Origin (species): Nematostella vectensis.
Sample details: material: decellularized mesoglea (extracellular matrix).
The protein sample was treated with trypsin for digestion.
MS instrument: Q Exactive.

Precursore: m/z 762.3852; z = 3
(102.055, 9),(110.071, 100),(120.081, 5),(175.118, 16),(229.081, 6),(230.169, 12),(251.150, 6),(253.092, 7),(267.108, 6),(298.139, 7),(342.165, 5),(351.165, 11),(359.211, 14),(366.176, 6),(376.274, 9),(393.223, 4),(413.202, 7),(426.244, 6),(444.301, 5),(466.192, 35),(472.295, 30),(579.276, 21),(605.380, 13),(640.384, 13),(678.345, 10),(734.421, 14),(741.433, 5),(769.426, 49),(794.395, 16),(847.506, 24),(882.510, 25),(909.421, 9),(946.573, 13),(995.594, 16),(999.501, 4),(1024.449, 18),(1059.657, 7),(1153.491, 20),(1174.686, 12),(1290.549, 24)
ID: (tmt)-EIPAEILHEDDQC(cam)LAFR
Conf.: 0.99
Elemental formula: C97[13C]4H158N25[15N]O32S
Calculated mass: 2284.1361 Da
Precursor mass error: -1.0 ppm
Source protein: HIT domain-containing protein (NEMVEDRAFT_v1g231092, A7SX81)
Protein positions: 15-31
Peak annotations: 175.118 (y1), 393.223 (y3), 794.395 (y6), 909.421 (y7), 1024.449 (y8), 1153.491 (y9), 1290.549 (y10), 359.211 (b1), 472.295 (b2), 640.384 (b4), 769.426 (b5), 882.510 (b6), 995.594 (b7), 444.301 (a2), 741.433 (a5), 251.150 (int LH), 267.108 (int HE), 298.139 (int PAE), 102.055 (imm. E), 110.071 (imm. H), 120.081 (imm. F), 230.169 (tag ion)